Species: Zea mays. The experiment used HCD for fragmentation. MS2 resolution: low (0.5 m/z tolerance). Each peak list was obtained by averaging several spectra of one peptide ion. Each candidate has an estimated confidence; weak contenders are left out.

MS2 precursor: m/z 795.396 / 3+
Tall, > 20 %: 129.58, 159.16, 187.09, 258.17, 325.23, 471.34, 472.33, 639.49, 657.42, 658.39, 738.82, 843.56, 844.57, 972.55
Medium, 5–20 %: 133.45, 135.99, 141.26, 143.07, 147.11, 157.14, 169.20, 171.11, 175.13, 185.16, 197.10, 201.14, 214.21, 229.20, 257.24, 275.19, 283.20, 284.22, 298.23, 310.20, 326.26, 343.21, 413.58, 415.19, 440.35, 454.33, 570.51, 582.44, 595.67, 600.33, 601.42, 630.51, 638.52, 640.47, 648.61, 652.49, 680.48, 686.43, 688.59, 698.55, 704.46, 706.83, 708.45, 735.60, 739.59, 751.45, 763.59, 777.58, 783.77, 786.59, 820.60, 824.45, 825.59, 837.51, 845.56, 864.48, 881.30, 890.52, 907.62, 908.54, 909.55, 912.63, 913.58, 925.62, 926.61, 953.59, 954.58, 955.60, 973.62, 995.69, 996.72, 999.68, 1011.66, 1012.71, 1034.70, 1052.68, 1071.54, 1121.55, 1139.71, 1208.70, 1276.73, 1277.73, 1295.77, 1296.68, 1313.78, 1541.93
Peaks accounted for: 471.34 y(4); 657.42 y(6); 843.56 y(7); 159.16 immonium W; 972.55 y(8); 258.17 b(3); 187.09 b(2); 658.39 y(6) iso1; 844.57 y(7) iso1; 472.33 y(4) iso1; 738.82 y(14)^2; 973.62 y(8) iso1; 147.11 y(1); 275.19 y(2); 257.24 y(2)-H2O; 600.33 y(5); 908.54 b(9); 454.33 y(4)-NH3; 864.48 b(17)^2; 1139.71 b(12); 708.45 b(7); 890.52 b(9)-H2O; 909.55 b(9) iso1; 1052.68 b(11); 907.62 y(17)^2; 343.21 a(4); 1071.54 y(9); 570.51 b(12)^2; 706.83 b(15)^2; 1313.78 b(14)
Leading candidate: GEALSLHSLSGSSSVEWGEPVQK (confidence 99%)
Share of listed intensity explained: 49% | Backbone bonds with an ion: 15 of 22 | Order not shown by the fragments: G1-E2, L4-L6, S8-L9, S10-G11, P20-V21